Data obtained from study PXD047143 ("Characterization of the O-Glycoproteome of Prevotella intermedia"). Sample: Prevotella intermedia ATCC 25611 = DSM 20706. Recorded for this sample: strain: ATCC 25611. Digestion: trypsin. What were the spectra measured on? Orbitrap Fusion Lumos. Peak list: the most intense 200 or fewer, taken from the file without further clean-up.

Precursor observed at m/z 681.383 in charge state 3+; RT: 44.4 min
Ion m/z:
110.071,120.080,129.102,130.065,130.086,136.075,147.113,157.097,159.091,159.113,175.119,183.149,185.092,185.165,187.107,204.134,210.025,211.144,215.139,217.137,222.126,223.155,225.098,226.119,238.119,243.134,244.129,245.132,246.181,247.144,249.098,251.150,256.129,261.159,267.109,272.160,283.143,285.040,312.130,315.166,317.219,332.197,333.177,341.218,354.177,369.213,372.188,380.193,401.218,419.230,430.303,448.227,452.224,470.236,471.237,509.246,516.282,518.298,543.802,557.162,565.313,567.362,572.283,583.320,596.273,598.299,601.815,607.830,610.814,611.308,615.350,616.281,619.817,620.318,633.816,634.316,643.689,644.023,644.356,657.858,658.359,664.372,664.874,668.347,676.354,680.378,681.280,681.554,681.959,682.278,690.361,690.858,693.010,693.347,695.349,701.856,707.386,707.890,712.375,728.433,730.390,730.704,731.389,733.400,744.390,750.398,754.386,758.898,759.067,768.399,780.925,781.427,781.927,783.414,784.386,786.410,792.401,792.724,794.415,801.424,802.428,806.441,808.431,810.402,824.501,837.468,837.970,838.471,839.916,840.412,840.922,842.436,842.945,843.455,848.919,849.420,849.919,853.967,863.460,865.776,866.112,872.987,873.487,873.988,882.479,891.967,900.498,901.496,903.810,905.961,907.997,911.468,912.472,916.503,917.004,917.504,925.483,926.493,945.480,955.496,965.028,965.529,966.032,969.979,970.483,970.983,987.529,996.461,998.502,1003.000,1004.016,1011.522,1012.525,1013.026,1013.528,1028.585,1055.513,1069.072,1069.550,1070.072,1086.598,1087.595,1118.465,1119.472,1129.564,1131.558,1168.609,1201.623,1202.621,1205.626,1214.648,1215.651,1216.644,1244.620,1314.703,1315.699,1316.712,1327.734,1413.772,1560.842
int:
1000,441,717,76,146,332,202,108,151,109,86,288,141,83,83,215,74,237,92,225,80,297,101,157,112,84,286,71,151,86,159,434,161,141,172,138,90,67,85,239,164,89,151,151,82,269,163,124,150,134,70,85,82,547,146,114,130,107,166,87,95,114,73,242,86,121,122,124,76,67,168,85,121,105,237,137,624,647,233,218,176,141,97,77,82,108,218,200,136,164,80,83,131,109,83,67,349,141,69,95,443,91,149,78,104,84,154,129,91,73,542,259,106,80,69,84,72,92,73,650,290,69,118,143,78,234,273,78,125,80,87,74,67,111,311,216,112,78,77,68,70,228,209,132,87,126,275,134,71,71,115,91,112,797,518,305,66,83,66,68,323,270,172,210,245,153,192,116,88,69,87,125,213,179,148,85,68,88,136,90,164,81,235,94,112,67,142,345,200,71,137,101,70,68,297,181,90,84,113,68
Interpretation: LPSALFVIDVM(diox)KEHIAVK
Certainty: 90%
Modifications: dioxidation on M11
Chemical formula: C94H156N22O26S
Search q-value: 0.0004
Protein: Small ribosomal subunit protein uS2 (rpsB, A0A2G9IGJ8)
Position in protein: 157-174
Protein's organism: Prevotella intermedia
Residues the ladder does not order: K12-E13
Interpreted peaks:
y1 +K	147.113
y2 +V	246.181
y3 +A	317.219
y3++	159.113
y4 +I	430.303
y5 +H	567.362
y7 +KE	824.501
y8 +M(diox)	987.529
y9 +V	1086.598
y9++	543.802
y10 +D	1201.623
y11 +I	1314.703
y11++	657.858
y12 +V	1413.772
y12++	707.386
y13 +F	1560.842
y13++	780.925
y14++ +L	837.468
y15++ +A	872.987
y16++ +S	916.503
y17++ +P	965.028
y17+++	643.689
b2 +LP	211.144
b4 +SA	369.213
b7 +LFV	728.433
b15++	863.460
y1-H2O	129.102
y1-NH3	130.086
y16-NH3++	907.997
a2	183.149
a4	341.218
internal PSA-H2O	238.119
internal PSA	256.129
internal SAL	272.160
internal ALF	332.197
internal EHI	380.193
internal SALF	419.230
internal PSALF	516.282
internal PSALFV	615.350
imm(H)	110.071
imm(F)	120.080
y17+++ isotope	644.023
y17+++ 2nd isotope	644.356
y11++ isotope	658.359
y12++ isotope	707.890
y13++ isotope	781.427
y13++ 2nd isotope	781.927
y14++ isotope	837.970
y14++ 2nd isotope	838.471
y15++ isotope	873.487
y15++ 2nd isotope	873.988
y16++ isotope	917.004
y16++ 2nd isotope	917.504
y17++ isotope	965.529
y17++ 2nd isotope	966.032
y9 isotope	1087.595
y10 isotope	1202.621
y11 isotope	1315.699
y11 2nd isotope	1316.712